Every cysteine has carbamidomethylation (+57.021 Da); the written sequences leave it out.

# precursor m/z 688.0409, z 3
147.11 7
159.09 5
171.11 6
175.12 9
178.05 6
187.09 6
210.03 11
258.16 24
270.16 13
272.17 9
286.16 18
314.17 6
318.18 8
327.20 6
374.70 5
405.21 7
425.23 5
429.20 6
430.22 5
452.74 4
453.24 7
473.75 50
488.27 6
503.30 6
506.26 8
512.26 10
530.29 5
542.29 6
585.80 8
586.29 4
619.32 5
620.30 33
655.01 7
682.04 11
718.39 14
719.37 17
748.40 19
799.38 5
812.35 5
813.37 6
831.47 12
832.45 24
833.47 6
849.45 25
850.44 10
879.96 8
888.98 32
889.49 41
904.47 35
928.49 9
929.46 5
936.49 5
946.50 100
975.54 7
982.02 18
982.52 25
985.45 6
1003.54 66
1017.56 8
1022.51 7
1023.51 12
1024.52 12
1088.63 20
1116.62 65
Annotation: 147.11 y1, 318.18 y4, 405.21 y5, 506.26 y6, 620.30 y7, 748.40 y8, 374.70 y8^2, 849.45 y9, 425.23 y9^2, 946.50 y10, 473.75 y10^2, 530.29 y11^2, 832.45 y16^2, 888.98 y17^2, 982.02 y18^2, 286.16 b2, 904.47 b7, 452.74 b7^2, 1003.54 b8, 1116.62 b9, 928.49 y10-H2O, 929.46 y10-NH3, 258.16 a2, 975.54 a8, 1088.63 a9, 682.04 parent-H2O^3, 327.20 int. PTK, 159.09 W immonium, 889.49 y17^2+i, 982.52 y18^2+i
Putative peptide: VWIYRGEVLPTKNTSGGGK
Probability correct: 99%
Other possibilities: none found
Theoretical neutral mass: 2061.1007 Da; Precursor error: +0.1 ppm; Intensity explained: 72%; Protein: Small ribosomal subunit protein uS3 (rpsC, P66552); Protein positions: 199-217; Protein's organism: Staphylococcus aureus; Order taken from the database: Y4-E7

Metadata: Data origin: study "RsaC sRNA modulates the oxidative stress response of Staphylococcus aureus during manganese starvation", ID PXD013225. Sample: Staphylococcus aureus. Protease for the digest: trypsin.